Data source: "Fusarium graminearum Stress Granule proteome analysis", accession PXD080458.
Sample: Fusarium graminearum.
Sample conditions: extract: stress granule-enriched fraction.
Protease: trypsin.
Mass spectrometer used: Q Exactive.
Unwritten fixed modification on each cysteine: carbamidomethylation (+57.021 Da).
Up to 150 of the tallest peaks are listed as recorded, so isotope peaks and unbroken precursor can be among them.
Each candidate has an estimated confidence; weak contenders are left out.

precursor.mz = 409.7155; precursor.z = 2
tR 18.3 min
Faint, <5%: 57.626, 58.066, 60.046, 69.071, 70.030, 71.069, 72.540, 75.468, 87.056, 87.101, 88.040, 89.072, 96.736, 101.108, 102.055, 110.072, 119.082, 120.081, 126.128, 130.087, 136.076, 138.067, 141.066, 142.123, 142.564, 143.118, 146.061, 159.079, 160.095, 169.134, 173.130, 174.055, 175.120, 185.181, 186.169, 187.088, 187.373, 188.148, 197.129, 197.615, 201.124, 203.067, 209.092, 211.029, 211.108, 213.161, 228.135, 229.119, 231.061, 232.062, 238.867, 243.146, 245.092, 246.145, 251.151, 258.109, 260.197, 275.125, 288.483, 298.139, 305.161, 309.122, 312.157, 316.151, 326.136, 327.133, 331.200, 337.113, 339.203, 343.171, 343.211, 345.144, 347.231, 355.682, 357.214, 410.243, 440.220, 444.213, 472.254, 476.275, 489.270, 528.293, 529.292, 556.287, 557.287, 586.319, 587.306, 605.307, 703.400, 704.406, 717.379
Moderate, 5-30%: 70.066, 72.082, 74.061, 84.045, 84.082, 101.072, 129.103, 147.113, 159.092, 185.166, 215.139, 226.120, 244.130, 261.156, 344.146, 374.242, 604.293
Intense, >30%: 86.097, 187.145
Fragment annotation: 147.113 y1, 261.156 y2, 374.242 y3, 489.270 y4, 604.293 y5, 717.379 y6, 215.139 b2, 129.103 y1-18, 130.087 y1-17, 243.146 y2-18, 244.130 y2-17, 357.214 y3-17, 197.129 b2-18, 312.157 b3-18, 74.061 a1, 187.145 a2, 201.124 ID-28 internal, 203.067 DD-28 internal, 228.135 LN internal, 229.119 ID internal, 231.061 DD internal, 344.146 IDD internal, 84.082 K-17 immonium, 86.097 L/I immonium, 87.056 N immonium, 88.040 D immonium, 101.108 K immonium, 87.101 L/I immonium iso1, 188.148 a2 iso1
Shortlist:
* TIDDLNK, probability 99%
Formula: C34H59N9O14
Theoretical neutral mass: 817.4181 Da
Precursor mass error: -2.1 ppm
Explained intensity: 65%
Backbone bonds with an ion: 6 of 6
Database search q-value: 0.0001
Observed mass: 817.416 Da
Order not fixed by the main ion series: none